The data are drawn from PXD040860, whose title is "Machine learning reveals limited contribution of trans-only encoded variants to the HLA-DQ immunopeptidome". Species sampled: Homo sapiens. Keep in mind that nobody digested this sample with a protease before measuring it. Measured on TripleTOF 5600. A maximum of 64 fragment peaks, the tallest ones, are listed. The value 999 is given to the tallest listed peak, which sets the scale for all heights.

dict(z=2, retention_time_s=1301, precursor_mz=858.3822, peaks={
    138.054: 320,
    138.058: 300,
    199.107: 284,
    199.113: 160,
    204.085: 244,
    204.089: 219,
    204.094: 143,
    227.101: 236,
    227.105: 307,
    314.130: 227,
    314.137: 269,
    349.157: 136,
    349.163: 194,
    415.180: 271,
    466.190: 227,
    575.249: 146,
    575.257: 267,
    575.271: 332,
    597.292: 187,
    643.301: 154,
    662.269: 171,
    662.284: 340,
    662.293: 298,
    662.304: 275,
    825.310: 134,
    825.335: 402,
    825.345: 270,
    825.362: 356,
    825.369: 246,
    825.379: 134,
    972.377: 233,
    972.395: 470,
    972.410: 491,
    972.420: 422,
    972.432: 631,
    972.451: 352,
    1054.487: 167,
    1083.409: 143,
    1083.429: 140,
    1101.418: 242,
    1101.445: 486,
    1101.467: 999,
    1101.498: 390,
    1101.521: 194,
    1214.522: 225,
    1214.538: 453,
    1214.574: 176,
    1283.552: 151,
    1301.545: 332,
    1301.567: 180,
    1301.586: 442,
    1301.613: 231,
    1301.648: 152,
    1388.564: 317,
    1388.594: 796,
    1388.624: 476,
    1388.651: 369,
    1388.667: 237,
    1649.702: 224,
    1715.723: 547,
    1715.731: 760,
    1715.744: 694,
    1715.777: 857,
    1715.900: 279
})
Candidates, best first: {"TPESSLEFYSPEACR": 0.99}
Mods: none
Chemical formula: C74H110N18O27S
Calculated mass: 1714.7509 Da
Backbone bonds with an ion: 10 of 14
Protein: Scavenger receptor class B member 1 (SCARB1, Q8WTV0)
Protein's organism: Homo sapiens
Residues the ladder does not order: T1-P2, P11-E12, A13-R15
Peak identities: b2 (199.107) | y3 (349.163) | b4 (415.180) | y5 (575.257) | b6-H2O (597.292) | y6 (662.293) | y7 (825.362) | y8 (972.420) | b9 (1054.487) | y9 (1101.467) | y10 (1214.538) | y11-H2O (1283.552) | y11 (1301.586) | y12 (1388.624) | p (1715.744)